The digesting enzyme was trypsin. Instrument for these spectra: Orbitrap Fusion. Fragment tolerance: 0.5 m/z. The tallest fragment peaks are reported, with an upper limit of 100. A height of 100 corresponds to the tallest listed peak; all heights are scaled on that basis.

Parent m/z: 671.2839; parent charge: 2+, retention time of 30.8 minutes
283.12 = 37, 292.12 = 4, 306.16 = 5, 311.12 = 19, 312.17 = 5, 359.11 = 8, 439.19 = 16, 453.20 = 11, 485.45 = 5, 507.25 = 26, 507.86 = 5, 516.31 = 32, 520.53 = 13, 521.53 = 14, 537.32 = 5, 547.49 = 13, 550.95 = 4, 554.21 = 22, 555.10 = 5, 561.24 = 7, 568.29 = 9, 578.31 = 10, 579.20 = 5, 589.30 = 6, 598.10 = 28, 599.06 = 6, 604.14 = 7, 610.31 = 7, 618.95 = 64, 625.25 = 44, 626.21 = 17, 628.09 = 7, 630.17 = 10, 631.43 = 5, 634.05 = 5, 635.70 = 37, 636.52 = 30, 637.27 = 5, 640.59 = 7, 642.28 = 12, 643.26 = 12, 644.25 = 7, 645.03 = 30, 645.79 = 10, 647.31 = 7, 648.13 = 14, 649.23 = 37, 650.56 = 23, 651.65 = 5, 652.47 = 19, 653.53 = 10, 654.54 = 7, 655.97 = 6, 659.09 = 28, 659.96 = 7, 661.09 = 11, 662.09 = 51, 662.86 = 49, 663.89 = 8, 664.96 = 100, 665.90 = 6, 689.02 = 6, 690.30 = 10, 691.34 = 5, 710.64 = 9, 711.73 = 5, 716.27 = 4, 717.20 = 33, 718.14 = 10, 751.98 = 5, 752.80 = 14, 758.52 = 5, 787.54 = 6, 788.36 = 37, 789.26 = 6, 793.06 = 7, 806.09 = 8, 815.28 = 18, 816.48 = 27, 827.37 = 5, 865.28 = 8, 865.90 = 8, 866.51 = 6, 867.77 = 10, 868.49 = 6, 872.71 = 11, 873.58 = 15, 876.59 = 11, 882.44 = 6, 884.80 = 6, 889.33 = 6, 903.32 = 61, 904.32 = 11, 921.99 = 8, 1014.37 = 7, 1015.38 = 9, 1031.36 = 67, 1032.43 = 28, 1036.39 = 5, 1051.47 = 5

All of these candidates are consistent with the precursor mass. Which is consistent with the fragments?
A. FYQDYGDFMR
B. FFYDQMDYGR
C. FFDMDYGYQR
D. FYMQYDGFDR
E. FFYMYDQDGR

Answer: A (FYQDYGDFMR). Looking at matched b and y ions, we get 15 for A, 2 for B, 3 for C, 4 for D and 5 for E.

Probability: 99%
Peak assignments:
| m/z | ion |
|---|---|
| 306.16 | y2+ +MR |
| 453.20 | y3+ +F |
| 568.29 | y4+ +D |
| 625.25 | y5+ +G |
| 788.36 | y6+ +Y |
| 903.32 | y7+ +D |
| 1031.36 | y8+ +Q |
| 516.31 | y8++ |
| 311.12 | b2+ +FY |
| 439.19 | b3+ +Q |
| 554.21 | b4+ +D |
| 717.20 | b5+ +Y |
| 889.33 | b7+ +GD |
| 1036.39 | b8+ +F |
| 1014.37 | y8-NH3+ |
| 537.32 | b4-NH3+ |
| 283.12 | a2+ |
| 662.09 | prec-H2O++ |
| 555.10 | b4+ iso1 |
| 626.21 | y5+ iso1 |
| 718.14 | b5+ iso1 |
| 789.26 | y6+ iso1 |
| 904.32 | y7+ iso1 |
| 1032.43 | y8+ iso1 |